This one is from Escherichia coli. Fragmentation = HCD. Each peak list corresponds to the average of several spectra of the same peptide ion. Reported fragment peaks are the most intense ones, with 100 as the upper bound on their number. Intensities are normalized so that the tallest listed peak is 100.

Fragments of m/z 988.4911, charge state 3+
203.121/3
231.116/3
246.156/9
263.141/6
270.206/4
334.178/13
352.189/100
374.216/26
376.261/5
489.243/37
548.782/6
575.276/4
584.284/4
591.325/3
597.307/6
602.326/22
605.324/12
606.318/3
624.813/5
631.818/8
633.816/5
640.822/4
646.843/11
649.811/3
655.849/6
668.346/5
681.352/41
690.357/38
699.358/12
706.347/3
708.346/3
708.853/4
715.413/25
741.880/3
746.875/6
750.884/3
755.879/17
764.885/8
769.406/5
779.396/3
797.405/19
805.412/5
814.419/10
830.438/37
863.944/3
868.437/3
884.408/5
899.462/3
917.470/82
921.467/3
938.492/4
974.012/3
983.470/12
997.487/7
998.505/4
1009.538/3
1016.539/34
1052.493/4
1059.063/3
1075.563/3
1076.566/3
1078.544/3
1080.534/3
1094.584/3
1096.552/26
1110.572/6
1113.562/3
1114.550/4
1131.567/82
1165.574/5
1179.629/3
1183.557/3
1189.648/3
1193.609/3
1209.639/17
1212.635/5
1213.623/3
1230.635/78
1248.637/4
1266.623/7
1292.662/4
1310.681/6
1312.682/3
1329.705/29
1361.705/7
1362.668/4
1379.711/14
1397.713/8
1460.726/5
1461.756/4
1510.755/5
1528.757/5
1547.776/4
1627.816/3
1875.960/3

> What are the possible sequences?
VLDDT(ac)M(ox)AVADILTSMVVDVSDLLDQAR (98%)

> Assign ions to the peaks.
917.470 y8 | 1131.567 y10 | 1230.635 y11 | 830.438 y7 | 489.243 y4 | 1016.539 y9 | 1329.705 y12 | 374.216 y3 | 715.413 y6 | 602.326 y5 | 246.156 y2 | 1114.550 y10-H2O M+1 | 1547.776 y14 | 1113.562 y10-H2O | 231.116 int MV | 203.121 int MV-CO | 899.462 y8-H2O | 1312.682 y12-NH3

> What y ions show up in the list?
y2, y3, y4, y5, y6, y7, y8, y9, y10, y11, y12 and y14.

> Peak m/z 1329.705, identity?
It is y12 at m/z 1329.705: the last 12 residues (VVDVSDLLDQAR), charge 1+.